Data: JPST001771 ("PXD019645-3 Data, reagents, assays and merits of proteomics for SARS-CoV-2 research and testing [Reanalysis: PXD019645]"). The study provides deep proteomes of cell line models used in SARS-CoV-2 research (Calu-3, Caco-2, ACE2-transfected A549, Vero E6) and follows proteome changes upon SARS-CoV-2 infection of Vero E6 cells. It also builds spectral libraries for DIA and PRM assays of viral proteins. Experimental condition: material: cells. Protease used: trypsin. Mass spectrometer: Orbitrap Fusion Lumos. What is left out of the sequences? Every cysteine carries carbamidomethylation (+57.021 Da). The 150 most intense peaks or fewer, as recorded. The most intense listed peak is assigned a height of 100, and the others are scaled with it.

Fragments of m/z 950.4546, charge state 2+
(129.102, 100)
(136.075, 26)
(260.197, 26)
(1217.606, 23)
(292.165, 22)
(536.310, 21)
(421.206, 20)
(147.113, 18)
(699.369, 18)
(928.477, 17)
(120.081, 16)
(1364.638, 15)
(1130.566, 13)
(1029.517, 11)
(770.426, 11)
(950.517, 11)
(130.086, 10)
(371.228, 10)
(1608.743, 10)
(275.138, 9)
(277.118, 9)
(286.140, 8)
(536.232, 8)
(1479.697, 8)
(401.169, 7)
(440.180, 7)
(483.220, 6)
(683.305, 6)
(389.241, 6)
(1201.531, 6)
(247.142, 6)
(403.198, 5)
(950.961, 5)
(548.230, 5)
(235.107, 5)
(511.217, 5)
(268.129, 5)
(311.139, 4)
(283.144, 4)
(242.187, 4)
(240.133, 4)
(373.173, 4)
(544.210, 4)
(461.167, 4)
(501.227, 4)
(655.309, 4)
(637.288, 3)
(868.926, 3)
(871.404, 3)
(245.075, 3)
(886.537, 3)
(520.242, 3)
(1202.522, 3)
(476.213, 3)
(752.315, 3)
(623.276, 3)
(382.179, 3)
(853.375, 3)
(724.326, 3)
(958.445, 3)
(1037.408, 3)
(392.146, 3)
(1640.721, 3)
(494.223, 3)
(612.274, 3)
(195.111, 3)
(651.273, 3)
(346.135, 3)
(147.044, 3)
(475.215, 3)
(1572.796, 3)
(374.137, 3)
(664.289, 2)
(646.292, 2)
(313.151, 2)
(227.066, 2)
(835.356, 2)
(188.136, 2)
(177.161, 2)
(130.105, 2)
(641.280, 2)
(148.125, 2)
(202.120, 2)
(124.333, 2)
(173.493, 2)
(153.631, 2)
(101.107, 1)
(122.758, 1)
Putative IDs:
1. YKEDFSTTGTAYFEIK | 0.99
Modifications: none | Chemical formula: C88H126N18O29 | Calculated monoisotopic mass: 1898.8938 Da | Matched intensity: 75% | Backbone bonds with an ion: 13 of 15 | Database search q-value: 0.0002 | Observed mass: 1898.895 Da | Order not fixed by the main ion series: G9-A11
Matched peaks: 101.107 is Imm-K, 120.081 is Imm-F, 129.102 is y1-H2O, 130.086 is y1-NH3, 130.105 is y1-H2O isotope, 136.075 is Imm-Y, 147.113 is y1, 227.066 is int. ED-H2O, 235.107 is int. FS, 242.187 is y2-H2O, 245.075 is int. ED, 260.197 is y2, 275.138 is b2-NH3, 277.118 is int. FE, 283.144 is int. YF-CO, 292.165 is b2, 311.139 is int. YF, 371.228 is y3-H2O, 373.173 is int. KED, 374.137 is int. EDF-H2O, 389.241 is y3, 392.146 is int. EDF, 403.198 is b3-H2O, 421.206 is b3, 440.180 is int. YFE, 483.220 is int. TAYF, 511.217 is int. AYFE, 520.242 is int. KEDF, 536.232 is b4, 536.310 is y4, 655.309 is a5, 683.305 is b5, 699.369 is y5, 752.315 is b6-H2O, 853.375 is b7-H2O, 868.926 is y15^2, 928.477 is y8, 1029.517 is y9, 1130.566 is y10, 1201.531 is b11, 1217.606 is y11, 1479.697 is y13, 1608.743 is y14, 1640.721 is b14